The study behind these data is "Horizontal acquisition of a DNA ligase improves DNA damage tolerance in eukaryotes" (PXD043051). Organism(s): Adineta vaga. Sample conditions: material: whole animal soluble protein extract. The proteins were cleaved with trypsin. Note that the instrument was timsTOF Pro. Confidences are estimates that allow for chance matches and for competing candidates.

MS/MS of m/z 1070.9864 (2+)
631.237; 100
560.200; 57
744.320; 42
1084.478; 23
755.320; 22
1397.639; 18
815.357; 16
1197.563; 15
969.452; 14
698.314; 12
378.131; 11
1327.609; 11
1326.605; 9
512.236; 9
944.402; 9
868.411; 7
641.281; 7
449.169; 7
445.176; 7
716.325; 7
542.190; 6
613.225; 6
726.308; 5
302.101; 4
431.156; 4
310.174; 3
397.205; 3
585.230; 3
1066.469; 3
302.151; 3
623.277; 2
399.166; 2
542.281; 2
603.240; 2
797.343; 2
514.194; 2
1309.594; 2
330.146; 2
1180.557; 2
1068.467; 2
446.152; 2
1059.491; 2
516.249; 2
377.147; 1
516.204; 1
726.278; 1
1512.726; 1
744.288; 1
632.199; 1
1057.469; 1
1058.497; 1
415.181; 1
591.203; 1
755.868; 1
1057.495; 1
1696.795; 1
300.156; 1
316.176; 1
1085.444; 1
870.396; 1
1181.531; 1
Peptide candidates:
1) (pyro)-QAFDDAIAELDTLNEDSYK | 0.99
Chemical formula: C93H137N21O37 | Monoisotopic mass: 2139.9484 Da | Precursor error: +4.6 ppm | Backbone bonds with an ion: 15 of 18 | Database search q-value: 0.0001 | Neutral mass: 2139.958 Da | Residues the ladder does not order: Q1-F3, Y18-K19
Peak labels:
internal DAI: 300.16
internal DDA: 302.10
a3: 302.15
y2: 310.17
b3: 330.15
internal FDD: 378.13
y3: 397.21
internal DDAI: 415.18
b4: 445.18
internal NEDS: 446.15
internal AFDD: 449.17
y4: 512.24
b5-H2O: 542.19
b5: 560.20
a6: 603.24
b6-H2O: 613.23
b6: 631.24
y5: 641.28
a7: 716.33
b7-H2O: 726.31
b7: 744.32
y6: 755.32
y13(2+): 755.87
b8-H2O: 797.34
b8: 815.36
y7: 868.41
b9: 944.40
y8: 969.45
b10: 1057.50
b10 13C: 1058.50
y9-H2O: 1066.47
y9: 1084.48
y10: 1197.56
y11-NH3: 1309.59
y11: 1326.61
y11 13C: 1327.61
y12: 1397.64
y15: 1696.80